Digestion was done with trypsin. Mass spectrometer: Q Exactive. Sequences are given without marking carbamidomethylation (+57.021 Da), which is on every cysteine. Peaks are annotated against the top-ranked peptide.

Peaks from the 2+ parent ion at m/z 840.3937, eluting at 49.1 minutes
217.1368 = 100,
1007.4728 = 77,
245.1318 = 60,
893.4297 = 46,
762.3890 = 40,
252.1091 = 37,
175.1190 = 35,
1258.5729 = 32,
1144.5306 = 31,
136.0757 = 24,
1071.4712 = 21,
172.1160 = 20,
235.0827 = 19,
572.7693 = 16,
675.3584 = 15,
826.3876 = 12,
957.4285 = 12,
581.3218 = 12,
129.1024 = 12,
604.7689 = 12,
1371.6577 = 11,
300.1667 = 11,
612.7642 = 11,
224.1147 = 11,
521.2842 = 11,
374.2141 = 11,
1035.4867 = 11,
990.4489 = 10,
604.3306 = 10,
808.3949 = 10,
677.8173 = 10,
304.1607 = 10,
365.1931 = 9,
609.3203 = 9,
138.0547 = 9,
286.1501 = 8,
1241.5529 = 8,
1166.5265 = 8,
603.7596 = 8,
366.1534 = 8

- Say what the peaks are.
  175.1190 = y1 +R; 374.2141 = y3 +AQ; 521.2842 = y4 +F; 826.3876 = y7 +SAM[+15.9949]; 957.4285 = y8 +M; 1071.4712 = y9 +N; 604.7689 = y10^2 +H; 245.1318 = b2 +MI; 609.3203 = b5 +INH; 286.1501 = y2-NH3; 675.3584 = y6-CH4SO; 762.3890 = y7-CH4SO; 893.4297 = y8-CH4SO; 1007.4728 = y9-CH4SO; 1144.5306 = y10-CH4SO; 572.7693 = y10-CH4SO^2; 1258.5729 = y11-CH4SO; 1371.6577 = y12-CH4SO; 217.1368 = a2; 581.3218 = a5; 808.3949 = prec-CH4SO^2; 365.1931 = int. INH; 366.1534 = int. NHN

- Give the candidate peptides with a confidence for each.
  1. MIINHNMSAM[+15.9949]FAQR	fairly high, 95%

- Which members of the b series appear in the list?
  b2 and b5.

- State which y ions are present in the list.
  y1, y3, y4, y7, y8, y9 and y10.

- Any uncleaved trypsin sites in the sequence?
  No.

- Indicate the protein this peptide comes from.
  Flagellin (TDE_1477, Q73MN1), residues 1 to 14; number of other genes with the same peptide: 1.